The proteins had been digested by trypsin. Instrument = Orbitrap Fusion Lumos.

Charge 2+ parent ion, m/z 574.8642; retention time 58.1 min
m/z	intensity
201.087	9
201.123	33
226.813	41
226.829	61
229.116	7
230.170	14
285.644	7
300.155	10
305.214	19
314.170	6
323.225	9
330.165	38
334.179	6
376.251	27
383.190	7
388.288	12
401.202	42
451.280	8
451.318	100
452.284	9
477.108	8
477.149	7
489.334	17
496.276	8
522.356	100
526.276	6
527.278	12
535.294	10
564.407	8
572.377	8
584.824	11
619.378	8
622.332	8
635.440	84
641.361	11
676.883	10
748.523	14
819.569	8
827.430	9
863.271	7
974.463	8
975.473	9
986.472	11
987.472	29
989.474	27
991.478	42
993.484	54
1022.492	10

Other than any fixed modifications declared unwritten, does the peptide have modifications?
Yes, this peptide has a TMTpro tag on K8.

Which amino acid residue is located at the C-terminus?
Lysine (K)

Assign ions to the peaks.
y(1) +K(+304.21) (451.318) | y(2) +A (522.356) | y(3) +L (635.440) | y(4) +I (748.523) | b(2) +TV (201.123) | b(3) +E (330.165) | b(4) +A (401.202) | b(4)-H2O (383.190) | b(5)-H2O (496.276) | EA internal (201.087) | VE internal (229.116) | VEA internal (300.155) | EAI internal (314.170) | whole tag (305.214)

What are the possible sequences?
TVEAILAK(+304.21)
Conf.: almost certain, 99%
Runners-up: -